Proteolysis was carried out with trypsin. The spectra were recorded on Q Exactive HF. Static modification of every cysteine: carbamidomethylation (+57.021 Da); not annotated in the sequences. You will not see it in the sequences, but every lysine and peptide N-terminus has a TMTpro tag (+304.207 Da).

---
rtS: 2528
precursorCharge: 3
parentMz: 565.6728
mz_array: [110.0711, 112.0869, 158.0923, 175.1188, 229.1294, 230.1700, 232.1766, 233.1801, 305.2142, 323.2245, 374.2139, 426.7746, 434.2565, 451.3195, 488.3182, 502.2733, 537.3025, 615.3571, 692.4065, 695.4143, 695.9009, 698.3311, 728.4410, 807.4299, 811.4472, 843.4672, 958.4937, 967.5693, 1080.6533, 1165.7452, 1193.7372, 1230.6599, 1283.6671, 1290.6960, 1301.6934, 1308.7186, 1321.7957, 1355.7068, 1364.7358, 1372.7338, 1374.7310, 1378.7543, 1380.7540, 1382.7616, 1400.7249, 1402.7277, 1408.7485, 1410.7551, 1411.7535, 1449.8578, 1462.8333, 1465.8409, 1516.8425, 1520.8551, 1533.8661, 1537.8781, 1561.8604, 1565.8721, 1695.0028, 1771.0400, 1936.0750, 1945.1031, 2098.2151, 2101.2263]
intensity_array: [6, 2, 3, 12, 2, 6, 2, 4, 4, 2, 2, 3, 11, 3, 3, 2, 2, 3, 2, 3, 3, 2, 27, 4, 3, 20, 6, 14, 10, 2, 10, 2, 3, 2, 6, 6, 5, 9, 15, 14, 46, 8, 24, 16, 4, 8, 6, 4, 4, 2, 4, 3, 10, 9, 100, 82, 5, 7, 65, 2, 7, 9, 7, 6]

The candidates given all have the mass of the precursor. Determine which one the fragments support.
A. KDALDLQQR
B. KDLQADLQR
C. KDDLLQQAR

Option C: KDDLLQQAR. b and y ions matched: 4 for A, 4 for B and 13 for C.

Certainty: 99%
Ion assignments: {"precursor": 1695.0028, "y6": 728.4410, "y7": 843.4672, "b3": 967.5693, "y1": 175.1188, "b4": 1080.6533, "b5": 1193.7372, "y8": 958.4937, "b6": 1321.7957, "cleaved tag": 305.2142, "b2++": 426.7746, "y5": 615.3571, "y1-NH3": 158.0923, "y4": 502.2733, "b7": 1449.8578, "y3": 374.2139, "R-NH3 immonium": 112.0869, "y2-NH3": 229.1294, "a5": 1165.7452}